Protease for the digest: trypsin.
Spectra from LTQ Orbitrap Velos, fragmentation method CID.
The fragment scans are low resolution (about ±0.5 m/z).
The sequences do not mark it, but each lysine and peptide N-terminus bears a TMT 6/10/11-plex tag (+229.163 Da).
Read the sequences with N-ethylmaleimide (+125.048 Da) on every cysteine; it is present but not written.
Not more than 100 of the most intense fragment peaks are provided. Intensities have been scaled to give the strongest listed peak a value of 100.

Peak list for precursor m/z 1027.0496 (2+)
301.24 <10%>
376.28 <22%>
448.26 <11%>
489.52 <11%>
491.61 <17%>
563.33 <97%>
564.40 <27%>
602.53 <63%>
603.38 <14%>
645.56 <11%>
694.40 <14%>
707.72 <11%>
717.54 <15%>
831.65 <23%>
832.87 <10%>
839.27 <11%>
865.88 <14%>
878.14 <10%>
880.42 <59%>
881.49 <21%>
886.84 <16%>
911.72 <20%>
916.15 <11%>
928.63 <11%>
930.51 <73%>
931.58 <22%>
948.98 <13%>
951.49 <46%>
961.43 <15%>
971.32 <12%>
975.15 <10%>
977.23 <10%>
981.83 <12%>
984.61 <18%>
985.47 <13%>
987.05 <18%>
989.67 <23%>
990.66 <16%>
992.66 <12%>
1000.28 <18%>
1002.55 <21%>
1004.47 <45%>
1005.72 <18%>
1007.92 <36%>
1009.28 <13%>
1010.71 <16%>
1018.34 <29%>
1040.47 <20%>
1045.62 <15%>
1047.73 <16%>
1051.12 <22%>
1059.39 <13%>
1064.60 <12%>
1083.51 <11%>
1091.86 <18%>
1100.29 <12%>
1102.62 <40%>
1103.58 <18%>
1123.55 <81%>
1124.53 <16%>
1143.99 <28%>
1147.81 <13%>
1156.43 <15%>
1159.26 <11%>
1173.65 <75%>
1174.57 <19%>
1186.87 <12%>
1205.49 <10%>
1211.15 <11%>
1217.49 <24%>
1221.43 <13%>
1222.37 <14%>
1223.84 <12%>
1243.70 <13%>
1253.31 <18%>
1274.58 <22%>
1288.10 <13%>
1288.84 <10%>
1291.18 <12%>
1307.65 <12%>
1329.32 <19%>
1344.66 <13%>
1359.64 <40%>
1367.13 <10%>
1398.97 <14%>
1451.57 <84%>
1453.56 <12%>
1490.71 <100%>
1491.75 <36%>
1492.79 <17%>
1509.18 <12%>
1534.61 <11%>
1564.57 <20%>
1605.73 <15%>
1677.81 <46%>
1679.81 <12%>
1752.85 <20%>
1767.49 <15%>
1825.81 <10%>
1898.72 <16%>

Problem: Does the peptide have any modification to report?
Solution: Negative.

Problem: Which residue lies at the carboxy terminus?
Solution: It is lysine (K).

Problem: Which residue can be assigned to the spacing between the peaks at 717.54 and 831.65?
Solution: gap=114.11; residue=asparagine (N); residue mass=114.04

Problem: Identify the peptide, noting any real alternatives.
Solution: AFDMWAGDVNDLLK
Probability: 0.99

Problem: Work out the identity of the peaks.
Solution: 301.24 = b1 | 376.28 = y1 | 448.26 = b2 | 563.33 = b3 | 564.40 = b3 isotope | 602.53 = y3 | 603.38 = y3 isotope | 694.40 = b4 | 717.54 = y4 | 831.65 = y5 | 880.42 = b5 | 881.49 = b5 isotope | 930.51 = y6 | 931.58 = y6 isotope | 951.49 = b6 | 1045.62 = y7 | 1102.62 = y8 | 1103.58 = y8 isotope | 1123.55 = b8 | 1124.53 = b8 isotope | 1173.65 = y9 | 1174.57 = y9 isotope | 1359.64 = y10 | 1451.57 = b11 | 1490.71 = y11 | 1491.75 = y11 isotope | 1605.73 = y12 | 1677.81 = b13 | 1752.85 = y13

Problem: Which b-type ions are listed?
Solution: b1, b2, b3, b4, b5, b6, b8, b11 and b13.

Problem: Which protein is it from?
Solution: Protein FAM3A (Fam3a, Q9D8T0), residues 122 to 135.